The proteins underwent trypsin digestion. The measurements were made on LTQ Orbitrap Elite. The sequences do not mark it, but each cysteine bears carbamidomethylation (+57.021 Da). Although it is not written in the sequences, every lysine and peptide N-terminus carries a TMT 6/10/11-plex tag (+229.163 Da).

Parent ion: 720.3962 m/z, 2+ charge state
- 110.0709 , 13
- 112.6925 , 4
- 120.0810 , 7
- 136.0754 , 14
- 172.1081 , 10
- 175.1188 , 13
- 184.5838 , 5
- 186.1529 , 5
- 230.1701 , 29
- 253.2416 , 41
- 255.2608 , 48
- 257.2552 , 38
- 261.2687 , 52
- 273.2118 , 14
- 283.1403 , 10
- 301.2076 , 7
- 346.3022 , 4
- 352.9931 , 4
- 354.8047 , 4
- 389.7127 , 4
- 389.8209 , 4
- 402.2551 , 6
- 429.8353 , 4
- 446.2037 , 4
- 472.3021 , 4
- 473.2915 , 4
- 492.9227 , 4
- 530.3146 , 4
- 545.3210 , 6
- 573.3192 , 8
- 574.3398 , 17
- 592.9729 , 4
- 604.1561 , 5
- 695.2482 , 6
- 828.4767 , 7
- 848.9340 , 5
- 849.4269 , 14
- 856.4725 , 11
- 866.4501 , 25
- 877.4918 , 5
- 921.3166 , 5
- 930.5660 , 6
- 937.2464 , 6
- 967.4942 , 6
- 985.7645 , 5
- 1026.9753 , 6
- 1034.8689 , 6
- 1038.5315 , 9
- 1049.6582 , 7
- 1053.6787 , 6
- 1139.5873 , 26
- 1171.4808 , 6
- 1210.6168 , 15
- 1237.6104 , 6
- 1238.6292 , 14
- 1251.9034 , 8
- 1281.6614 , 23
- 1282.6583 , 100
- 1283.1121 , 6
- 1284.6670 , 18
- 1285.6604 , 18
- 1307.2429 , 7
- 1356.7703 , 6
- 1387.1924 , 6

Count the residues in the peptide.
It contains 11 residues.

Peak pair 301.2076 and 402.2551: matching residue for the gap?
The distance between the peaks is 101.0475, which fits the residue mass of threonine (T), 101.0477.

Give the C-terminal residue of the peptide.
It is arginine (R).

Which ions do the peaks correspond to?
mz,ion
120.0810,imm F
136.0754,imm Y
175.1188,y1
230.1701,intact tag
273.2118,a1
283.1403,internal PGQ
301.2076,b1
402.2551,b2
446.2037,internal PGQY
473.2915,b3
574.3398,b4
828.4767,a7
849.4269,y7-NH3
856.4725,b7
866.4501,y7
967.4942,y8
1038.5315,y9
1139.5873,y10

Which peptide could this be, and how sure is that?
ATATPGQYFVR
Confidence: firm

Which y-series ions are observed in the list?
y1, y7, y8, y9 and y10.